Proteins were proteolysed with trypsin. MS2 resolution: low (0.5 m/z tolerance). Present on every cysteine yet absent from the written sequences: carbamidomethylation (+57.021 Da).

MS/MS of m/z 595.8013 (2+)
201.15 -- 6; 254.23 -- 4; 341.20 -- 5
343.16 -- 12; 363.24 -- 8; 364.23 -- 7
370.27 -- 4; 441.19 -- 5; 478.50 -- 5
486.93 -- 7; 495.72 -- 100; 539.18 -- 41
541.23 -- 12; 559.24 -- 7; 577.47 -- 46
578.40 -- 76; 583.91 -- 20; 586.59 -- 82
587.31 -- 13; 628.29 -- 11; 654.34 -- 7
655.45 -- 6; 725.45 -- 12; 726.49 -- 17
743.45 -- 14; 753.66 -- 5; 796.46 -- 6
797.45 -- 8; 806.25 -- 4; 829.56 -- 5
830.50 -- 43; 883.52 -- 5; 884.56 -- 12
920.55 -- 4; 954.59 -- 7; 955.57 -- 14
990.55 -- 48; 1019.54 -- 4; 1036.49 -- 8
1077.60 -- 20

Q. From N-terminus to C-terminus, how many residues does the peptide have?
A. 10 amino acid residues.

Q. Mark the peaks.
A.
m/z 201.15: b(2)
m/z 254.23: y(2)
m/z 343.16: b(3)-H2O
m/z 363.24: y(6)-H2O(2+)
m/z 486.93: y(8)-H2O(2+)
m/z 495.72: y(8)(2+)
m/z 539.18: y(9)(2+)
m/z 586.59: prec-H2O(2+)
m/z 628.29: y(5)
m/z 725.45: y(6)-H2O
m/z 726.49: y(6)-NH3
m/z 743.45: y(6)
m/z 796.46: a(7)
m/z 806.25: b(7)-H2O
m/z 830.50: y(7)
m/z 920.55: b(8)-NH3
m/z 990.55: y(8)
m/z 1019.54: b(9)-NH3
m/z 1036.49: b(9)
m/z 1077.60: y(9)

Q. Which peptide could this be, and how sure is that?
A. ISCSDNFIVK(+8) (prob. 0.99)